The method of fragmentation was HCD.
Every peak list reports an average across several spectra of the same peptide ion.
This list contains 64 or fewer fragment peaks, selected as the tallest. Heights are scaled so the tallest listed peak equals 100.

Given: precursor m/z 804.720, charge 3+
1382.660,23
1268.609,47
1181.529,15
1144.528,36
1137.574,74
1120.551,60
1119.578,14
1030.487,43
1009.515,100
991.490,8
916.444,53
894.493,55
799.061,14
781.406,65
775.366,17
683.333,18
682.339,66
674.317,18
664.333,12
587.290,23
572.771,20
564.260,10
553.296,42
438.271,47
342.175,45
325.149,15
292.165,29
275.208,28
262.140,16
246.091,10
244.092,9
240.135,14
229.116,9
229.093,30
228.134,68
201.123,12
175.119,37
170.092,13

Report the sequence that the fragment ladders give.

The 3+ precursor ion, m/z 804.720, has neutral mass 2411.138 Da.

Starting from water plus a proton (19.018), the y series reads from the C-terminus:
y2 275.208: +256.190 = a gap consistent with K + K
y3 438.271: +163.063 = Y
y4 553.296: +115.025 = D
y5 682.339: +129.043 = E
y6 781.406: +99.067 = V
y7 894.493: +113.087 = L/I
y8 1009.515: +115.022 = D
y9 1137.574: +128.059 = Q
y10 1268.609: +131.035 = M
y11 1382.660: +114.051 = N
Delta mass, final y ion to intact peptide (MH+): 1029.49 = a stretch that the mass alone does not identify

b series, N-terminal residue first, counted from a proton (1.007):
b? 587.290: +586.283 = a stretch that the mass alone does not identify
b? 674.317: +87.027 = S
b? 916.444: +242.127 = maybe E + L/I, or K + N; order not shown
b? 1030.487: +114.043 = N
b? 1144.528: +114.041 = N

Sequence with mass gaps: [gap 586.283]S[gap 242.127]NNMQDLVEDY[gap 256.190]. L is written for L/I.

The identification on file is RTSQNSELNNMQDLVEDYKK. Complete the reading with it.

586.283 = RTSQN (calculated 586.282)
242.127 = EL (calculated 242.127)
256.190 = KK (calculated 256.190)
Whole peptide: calculated 2411.139 Da, measured 2411.138.

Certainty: very strong
Assigned peaks: DL-CO internal at 201.12 | LN internal at 228.13 | NN internal at 229.09 | DL internal at 229.12 | QD internal at 244.09 | NM internal at 246.09 | y2 at 275.21 | YK internal at 292.17 | LNN internal at 342.18 | y3 at 438.27 | y4 at 553.30 | b10-NH3^2 at 564.26 | b10^2 at 572.77 | b5 at 587.29 | y5-H2O at 664.33 | b6 at 674.32 | y5 at 682.34 | y5+i at 683.33 | y6 at 781.41 | y7 at 894.49 | b8 at 916.44 | y8 at 1009.52 | b9 at 1030.49 | y9-H2O at 1119.58 | y9-NH3 at 1120.55 | y9 at 1137.57 | b10 at 1144.53 | y10 at 1268.61 | y11 at 1382.66